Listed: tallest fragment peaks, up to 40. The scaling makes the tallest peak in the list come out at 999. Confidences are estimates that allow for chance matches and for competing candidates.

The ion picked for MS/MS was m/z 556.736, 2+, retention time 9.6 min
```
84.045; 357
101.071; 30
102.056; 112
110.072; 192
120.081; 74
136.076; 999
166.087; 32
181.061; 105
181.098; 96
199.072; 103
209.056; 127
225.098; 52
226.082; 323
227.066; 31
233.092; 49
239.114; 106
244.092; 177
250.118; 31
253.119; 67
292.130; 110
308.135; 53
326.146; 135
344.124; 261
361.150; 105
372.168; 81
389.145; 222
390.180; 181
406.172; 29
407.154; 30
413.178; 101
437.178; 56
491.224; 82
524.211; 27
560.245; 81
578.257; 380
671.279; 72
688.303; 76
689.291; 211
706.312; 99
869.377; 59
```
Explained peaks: immonium E-H2O at 84.045, immonium Q at 101.071, a1 at 102.056, immonium H at 110.072, immonium F at 120.081, immonium Y at 136.076, y1 at 166.087, internal-HS at 225.098, b2-H2O at 226.082, b2-NH3 at 227.066, internal-TH at 239.114, b2 at 244.092, y2 at 253.119, internal-YQ at 292.130, internal-STH-H2O at 308.135, internal-STH at 326.146, y3-H2O at 372.168, b3-H2O at 389.145, y3 at 390.180, internal-NYQ at 406.172, b3 at 407.154, internal-STHS at 413.178, y4 at 491.224, y5-H2O at 560.245, y5 at 578.257, y6-H2O at 688.303, y6-NH3 at 689.291, y6 at 706.312, y7 at 869.377
Best match: ENYQSTHSF
Est. probability: 99%
Share of listed intensity explained: 81%
Backbone bonds with an ion: 7 of 8
Protein match: Hydrogenase/urease maturation factor HypB (hypB, O25560)
Location: 234-242
Precursor neutral mass: 1111.457 Da
Stretches of unproven order: E1-N2

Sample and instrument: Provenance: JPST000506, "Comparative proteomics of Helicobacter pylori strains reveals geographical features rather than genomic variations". Experimental condition: organism: Helicobacter pylori. The digestion used trypsin.